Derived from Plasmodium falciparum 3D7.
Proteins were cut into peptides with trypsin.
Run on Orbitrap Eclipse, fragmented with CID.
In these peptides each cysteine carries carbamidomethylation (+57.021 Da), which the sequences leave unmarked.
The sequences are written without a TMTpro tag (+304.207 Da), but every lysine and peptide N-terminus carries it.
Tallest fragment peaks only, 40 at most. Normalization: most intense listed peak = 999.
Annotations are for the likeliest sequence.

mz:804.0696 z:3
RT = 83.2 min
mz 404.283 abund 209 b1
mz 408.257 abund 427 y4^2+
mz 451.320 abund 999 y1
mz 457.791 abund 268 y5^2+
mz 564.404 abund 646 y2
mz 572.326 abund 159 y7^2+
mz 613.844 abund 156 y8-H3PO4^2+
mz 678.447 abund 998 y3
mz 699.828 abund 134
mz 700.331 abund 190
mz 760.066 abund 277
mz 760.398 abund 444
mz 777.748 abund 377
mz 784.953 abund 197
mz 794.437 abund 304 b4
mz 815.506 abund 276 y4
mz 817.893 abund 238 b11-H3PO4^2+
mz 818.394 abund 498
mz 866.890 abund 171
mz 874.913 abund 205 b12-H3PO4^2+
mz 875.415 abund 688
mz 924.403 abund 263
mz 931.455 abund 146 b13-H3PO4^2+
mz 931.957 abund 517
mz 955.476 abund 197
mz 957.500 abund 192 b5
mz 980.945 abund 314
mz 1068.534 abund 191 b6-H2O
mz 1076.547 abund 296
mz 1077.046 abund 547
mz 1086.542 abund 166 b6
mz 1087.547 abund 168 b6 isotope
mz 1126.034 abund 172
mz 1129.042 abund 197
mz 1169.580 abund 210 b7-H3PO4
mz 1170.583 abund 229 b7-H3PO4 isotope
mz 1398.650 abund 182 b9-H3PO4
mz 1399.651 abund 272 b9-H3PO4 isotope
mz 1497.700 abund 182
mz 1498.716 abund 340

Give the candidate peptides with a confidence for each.
VFNEYET(ph)NDVHNIK
Chance of being right: 99%

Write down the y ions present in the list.
y1, y2, y3, y4, y5 and y7.

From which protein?
SNARE protein, putative (PF3D7_1303200.1, Q8IET3), residues 115 to 128 (other genes whose proteins hold it: 1).